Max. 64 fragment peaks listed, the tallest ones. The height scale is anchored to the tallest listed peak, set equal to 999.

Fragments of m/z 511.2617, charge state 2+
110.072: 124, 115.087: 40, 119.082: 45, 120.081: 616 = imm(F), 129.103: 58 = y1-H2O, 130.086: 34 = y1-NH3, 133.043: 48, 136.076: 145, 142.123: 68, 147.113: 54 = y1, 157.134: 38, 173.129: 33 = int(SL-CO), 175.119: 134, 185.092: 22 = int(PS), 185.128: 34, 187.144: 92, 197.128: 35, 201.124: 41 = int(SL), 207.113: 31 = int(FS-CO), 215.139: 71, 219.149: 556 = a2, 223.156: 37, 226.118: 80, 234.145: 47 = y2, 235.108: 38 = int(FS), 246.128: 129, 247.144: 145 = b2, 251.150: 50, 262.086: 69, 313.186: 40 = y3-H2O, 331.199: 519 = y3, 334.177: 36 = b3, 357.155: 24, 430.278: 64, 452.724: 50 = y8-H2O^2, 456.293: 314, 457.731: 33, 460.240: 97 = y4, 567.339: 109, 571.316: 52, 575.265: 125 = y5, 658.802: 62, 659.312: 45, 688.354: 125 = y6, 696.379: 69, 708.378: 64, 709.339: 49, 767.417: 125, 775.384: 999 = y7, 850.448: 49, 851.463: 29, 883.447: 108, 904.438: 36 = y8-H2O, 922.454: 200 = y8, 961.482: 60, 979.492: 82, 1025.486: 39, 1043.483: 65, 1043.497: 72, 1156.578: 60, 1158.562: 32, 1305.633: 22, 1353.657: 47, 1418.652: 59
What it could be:
#1 VFSLDEPSK [99%]
Modified residues: none | Theoretical neutral mass: 1020.5128 Da | Matched intensity: 57% | Backbone bonds with an ion: 8 of 8 | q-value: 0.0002 | From protein: Guanine nucleotide-exchange factor SEC12 (SMACR_06448, A0A8S8ZIM4)

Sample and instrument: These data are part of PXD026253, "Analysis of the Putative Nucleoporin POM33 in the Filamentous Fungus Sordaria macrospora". Material from Sordaria macrospora was analysed. The sample: material: mycelium; medium: biomalt maize medium (BMM), liquid; time: 3 days growth; extract: anti-TagRFP-T pulldown, in-gel tryptic digest. Digestion protease: trypsin. Data were collected on Q Exactive HF. Processing: isotope clusters collapsed and converted to charge 1; other peaks left as measured.